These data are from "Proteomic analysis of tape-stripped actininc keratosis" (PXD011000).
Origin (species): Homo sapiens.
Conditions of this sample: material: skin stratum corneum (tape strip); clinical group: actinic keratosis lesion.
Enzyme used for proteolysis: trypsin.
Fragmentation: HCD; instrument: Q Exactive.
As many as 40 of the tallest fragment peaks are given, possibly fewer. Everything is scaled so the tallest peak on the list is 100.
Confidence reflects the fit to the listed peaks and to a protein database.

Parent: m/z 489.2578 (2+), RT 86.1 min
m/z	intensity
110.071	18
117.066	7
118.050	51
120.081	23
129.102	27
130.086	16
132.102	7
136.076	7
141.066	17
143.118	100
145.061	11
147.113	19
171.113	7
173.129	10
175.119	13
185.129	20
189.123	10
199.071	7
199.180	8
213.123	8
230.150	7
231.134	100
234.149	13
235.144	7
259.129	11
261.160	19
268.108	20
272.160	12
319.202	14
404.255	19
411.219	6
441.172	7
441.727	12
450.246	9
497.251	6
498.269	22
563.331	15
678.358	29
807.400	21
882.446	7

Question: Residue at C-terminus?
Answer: Arginine (R)

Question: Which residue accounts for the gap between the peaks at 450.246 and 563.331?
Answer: With a residue mass of 113.084, leucine or isoleucine (L/I) matches the gap of 113.085.

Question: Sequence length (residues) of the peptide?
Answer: A total of 7 residues.

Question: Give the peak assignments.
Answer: 175.119 y1, 450.246 y3, 563.331 y4, 678.358 y5, 807.400 y6, 171.113 b1, 143.118 a1, 272.160 a2, 120.081 F immonium

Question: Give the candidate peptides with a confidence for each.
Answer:
1. [Carbamidomethyl]-LEDLFQR [0.90]